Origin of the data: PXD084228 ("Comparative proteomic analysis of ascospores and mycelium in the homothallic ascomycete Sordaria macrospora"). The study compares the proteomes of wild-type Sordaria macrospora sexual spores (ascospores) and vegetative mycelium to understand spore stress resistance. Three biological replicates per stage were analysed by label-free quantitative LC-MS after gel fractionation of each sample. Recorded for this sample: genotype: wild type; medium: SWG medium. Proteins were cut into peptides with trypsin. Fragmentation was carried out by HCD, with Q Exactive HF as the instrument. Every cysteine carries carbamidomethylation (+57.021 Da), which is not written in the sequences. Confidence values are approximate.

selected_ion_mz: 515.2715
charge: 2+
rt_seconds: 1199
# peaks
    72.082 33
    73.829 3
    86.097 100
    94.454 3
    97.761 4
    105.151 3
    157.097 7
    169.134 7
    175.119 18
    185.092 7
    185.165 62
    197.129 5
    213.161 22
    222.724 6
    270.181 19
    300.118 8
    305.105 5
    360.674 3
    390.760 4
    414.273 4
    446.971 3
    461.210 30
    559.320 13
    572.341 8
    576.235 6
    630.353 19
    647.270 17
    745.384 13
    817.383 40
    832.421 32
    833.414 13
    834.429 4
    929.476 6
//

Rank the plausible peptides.
IVGLADGNDR [confident]

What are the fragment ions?
mz,ion
72.082,imm V
86.097,imm L/I
157.097,internal-VG
175.119,y1
185.165,a2
213.161,b2
270.181,b3
461.210,y4
576.235,y5
647.270,y6
817.383,y8

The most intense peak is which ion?
m/z 86.097: imm L/I, the immonium ion of leucine or isoleucine.

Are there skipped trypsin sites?
It has none.

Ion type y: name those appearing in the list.
y1, y4, y5, y6 and y8.

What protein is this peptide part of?
Ribosomal protein L9 domain-containing protein (SMACR_12605, A0A8S8ZSF0), residues 260 to 269.